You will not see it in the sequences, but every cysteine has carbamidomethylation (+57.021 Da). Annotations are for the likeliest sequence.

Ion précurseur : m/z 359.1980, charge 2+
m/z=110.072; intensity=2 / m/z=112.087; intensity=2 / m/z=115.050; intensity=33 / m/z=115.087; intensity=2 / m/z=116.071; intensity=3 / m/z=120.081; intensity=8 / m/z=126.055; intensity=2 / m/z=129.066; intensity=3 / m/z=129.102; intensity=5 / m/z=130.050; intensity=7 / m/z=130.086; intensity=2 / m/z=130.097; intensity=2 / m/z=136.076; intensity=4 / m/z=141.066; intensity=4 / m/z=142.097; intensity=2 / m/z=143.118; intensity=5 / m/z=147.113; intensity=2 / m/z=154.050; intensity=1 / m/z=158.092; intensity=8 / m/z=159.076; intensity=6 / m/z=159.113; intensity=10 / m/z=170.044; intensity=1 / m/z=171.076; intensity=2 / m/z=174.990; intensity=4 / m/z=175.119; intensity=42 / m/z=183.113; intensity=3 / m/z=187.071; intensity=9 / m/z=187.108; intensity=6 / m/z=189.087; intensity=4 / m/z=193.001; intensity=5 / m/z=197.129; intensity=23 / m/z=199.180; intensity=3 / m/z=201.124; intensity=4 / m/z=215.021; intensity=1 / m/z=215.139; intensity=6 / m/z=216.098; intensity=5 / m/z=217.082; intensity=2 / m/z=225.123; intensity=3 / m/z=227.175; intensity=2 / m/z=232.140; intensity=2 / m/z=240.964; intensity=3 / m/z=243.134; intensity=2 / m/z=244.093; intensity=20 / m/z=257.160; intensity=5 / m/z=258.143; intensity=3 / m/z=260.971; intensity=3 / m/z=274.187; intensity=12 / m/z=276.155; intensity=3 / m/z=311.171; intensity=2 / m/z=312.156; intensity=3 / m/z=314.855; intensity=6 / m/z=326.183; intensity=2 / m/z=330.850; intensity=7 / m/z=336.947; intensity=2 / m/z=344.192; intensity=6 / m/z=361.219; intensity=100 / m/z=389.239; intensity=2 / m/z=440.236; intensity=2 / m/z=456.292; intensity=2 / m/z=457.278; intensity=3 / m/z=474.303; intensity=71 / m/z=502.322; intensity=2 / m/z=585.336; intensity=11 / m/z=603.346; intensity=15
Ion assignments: y1 +R = 175.12; y2 +V = 274.19; y3 +S = 361.22; y4 +I = 474.30; y5 +E = 603.35; b2 +GG = 115.05; b3 +E = 244.09; y1-NH3 = 158.09; y2-NH3 = 257.16; y3-NH3 = 344.19; y4-H2O = 456.29; y4-NH3 = 457.28; y5-H2O = 585.34; a3 = 216.10; int. GE-CO = 159.08; int. SV-CO = 159.11; int. IS-H2O = 183.11; int. GE = 187.07; int. SV = 187.11; int. IS = 201.12; int. EI-CO = 215.14; int. EI-H2O = 225.12; int. EI = 243.13; imm(R-NH3) = 112.09
Leading candidate: GGEISVR - near certain
Matched intensity: 73%
Bond coverage: 5 of 6
Residues the ladder does not order: none

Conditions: The sample was obtained from Synechococcus elongatus PCC 7942 = FACHB-805. The sample: strain: PCC 7942; material: cells; genotype: sucrose export strain (CscB-SPS); extract: streptavidin-enriched biotinylated proteins; comparison: ManS-APEX2 bait versus parent strain without fusion. The sample was digested using trypsin. MS used: Q Exactive. Peaks come from MaxQuant's processed lists, in which most multiply charged fragments are given as 1+.